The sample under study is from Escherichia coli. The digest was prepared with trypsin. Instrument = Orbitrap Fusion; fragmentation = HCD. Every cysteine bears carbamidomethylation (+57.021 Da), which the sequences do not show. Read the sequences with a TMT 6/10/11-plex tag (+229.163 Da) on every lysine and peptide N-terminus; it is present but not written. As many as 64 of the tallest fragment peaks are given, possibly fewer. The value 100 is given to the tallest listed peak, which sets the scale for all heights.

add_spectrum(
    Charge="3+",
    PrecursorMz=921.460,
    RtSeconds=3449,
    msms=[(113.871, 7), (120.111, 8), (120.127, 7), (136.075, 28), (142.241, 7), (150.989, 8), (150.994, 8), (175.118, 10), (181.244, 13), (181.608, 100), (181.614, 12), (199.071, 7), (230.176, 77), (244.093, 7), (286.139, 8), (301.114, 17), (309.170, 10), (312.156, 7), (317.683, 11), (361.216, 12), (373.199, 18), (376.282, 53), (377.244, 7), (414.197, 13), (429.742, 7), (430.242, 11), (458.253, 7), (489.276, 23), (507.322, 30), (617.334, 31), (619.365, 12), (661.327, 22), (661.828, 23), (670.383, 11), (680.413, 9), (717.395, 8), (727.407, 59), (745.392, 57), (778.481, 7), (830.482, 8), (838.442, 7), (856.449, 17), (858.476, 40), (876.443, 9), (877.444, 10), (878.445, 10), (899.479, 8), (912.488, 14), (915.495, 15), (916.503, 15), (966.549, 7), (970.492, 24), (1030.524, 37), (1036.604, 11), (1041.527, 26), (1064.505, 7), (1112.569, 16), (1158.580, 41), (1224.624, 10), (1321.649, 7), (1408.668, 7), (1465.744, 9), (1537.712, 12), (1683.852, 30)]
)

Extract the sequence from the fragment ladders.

Neutral precursor mass: 2761.358 Da, from m/z 921.460 at charge 3+.

y series read C-terminus first; origin at water plus a proton (19.018):
y1 376.282: +357.264 = K(+229.16)
y2 507.322: +131.040 = M
y3 670.383: +163.061 = Y
y4 727.407: +57.024 = G
y5 856.449: +129.042 = E
y6 970.492: +114.043 = N
y7 1041.527: +71.035 = A
y8 1112.569: +71.042 = A
The gap from the last y ion to the whole peptide (MH+) is 1649.80, which corresponds to an unresolved gap

b series (read from the N-terminus; start 1.007, a proton):
b1 361.216: +360.209 = M with the terminal +229.16
b2 489.276: +128.060 = Q
b3 617.334: +128.058 = Q
b4 745.392: +128.058 = Q
b5 858.476: +113.084 = L/I
b6 915.495: +57.019 = G
b7 1030.524: +115.029 = D
b8 1158.580: +128.056 = Q
b9 1321.649: +163.069 = Y
b10 1408.668: +87.019 = S
b11 1537.712: +129.044 = E

Joining the ladders at b 1537.712 and y 1112.569: 113.09 = L/I

So the match is MQQQLGDQYSELAANEGYMK, and its mass works out to 2761.346 Da. Telling L from I takes more than these masses.

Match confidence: high, 99%
Interpreted peaks: 136.075 (Y immonium) | 244.093 (int(DQ)) | 286.139 (int(LGD)) | 301.114 (int(GDQ)) | 361.216 (b1) | 376.282 (y1) | 489.276 (b2) | 507.322 (y2) | 617.334 (b3) | 670.383 (y3) | 717.395 (a4) | 727.407 (y4) | 745.392 (b4) | 830.482 (a5) | 838.442 (y5-H2O) | 856.449 (y5) | 858.476 (b5) | 915.495 (b6) | 916.503 (b6 M+1) | 970.492 (y6) | 1030.524 (b7) | 1041.527 (y7) | 1064.505 (y17-H2O 2+) | 1112.569 (y8) | 1158.580 (b8) | 1321.649 (b9) | 1408.668 (b10) | 1537.712 (b11)